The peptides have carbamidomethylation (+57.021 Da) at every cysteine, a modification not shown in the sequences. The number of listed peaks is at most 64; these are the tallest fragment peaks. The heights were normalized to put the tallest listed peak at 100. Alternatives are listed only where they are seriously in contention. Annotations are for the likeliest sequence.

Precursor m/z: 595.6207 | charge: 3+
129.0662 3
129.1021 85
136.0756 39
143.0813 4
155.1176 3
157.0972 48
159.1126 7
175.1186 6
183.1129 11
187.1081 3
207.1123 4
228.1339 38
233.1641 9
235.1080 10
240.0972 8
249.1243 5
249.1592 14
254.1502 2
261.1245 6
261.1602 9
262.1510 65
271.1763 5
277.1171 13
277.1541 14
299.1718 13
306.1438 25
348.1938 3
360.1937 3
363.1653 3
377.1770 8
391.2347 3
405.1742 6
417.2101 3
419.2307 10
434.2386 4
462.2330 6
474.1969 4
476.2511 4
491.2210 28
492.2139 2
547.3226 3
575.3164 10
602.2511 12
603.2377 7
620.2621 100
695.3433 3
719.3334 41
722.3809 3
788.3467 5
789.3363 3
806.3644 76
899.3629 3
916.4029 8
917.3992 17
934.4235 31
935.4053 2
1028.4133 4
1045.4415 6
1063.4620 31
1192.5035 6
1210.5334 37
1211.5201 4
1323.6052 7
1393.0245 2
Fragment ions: 175.12 (y1) | 262.15 (y2) | 377.18 (y3) | 491.22 (y4) | 620.26 (y5) | 719.33 (y6) | 806.36 (y7) | 934.42 (y8) | 1063.46 (y9) | 1210.53 (y10) | 1323.61 (y11) | 157.10 (b2) | 228.13 (b3) | 299.17 (b4) | 462.23 (b5) | 575.32 (b6) | 722.38 (b7) | 474.20 (y4-NH3) | 602.25 (y5-H2O) | 603.24 (y5-NH3) | 788.35 (y7-H2O) | 789.34 (y7-NH3) | 916.40 (y8-H2O) | 917.40 (y8-NH3) | 1045.44 (y9-H2O) | 129.10 (a2) | 271.18 (a4) | 434.24 (a5) | 547.32 (a6) | 143.08 (internal AA) | 159.11 (internal SV-CO) | 187.11 (internal SV) | 207.11 (internal AY-CO) | 233.16 (internal LF-CO) | 235.11 (internal AY) | 249.12 (internal FE-CO) | 249.16 (internal YL-CO) | 261.16 (internal LF) | 277.12 (internal FE) | 277.15 (internal YL) | 306.14 (internal AAY) | 348.19 (internal AYL) | 405.17 (internal FEQ) | 419.23 (internal AAYL) | 136.08 (Imm-Y)
Top candidate: GVAAYLFEQSVENDSR (99%)
PTMs: none
Formula: C77H117N21O28
Calculated monoisotopic mass: 1783.8377 Da
Error: +1.4 ppm
Matched intensity: 92%
Backbone bonds with an ion: 14 of 15
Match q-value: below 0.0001
Protein's organism: Sordaria macrospora
Observed mass: 1783.840 Da

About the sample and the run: The sample analysed here came from Sordaria macrospora. The sample: strain: R19027 (wild type); genotype: wild type; genome: PRJNA391581; material: mycelium; time: 7 days; medium: BMM liquid medium; method: trypsin digestion, pH 8. Digest: trypsin.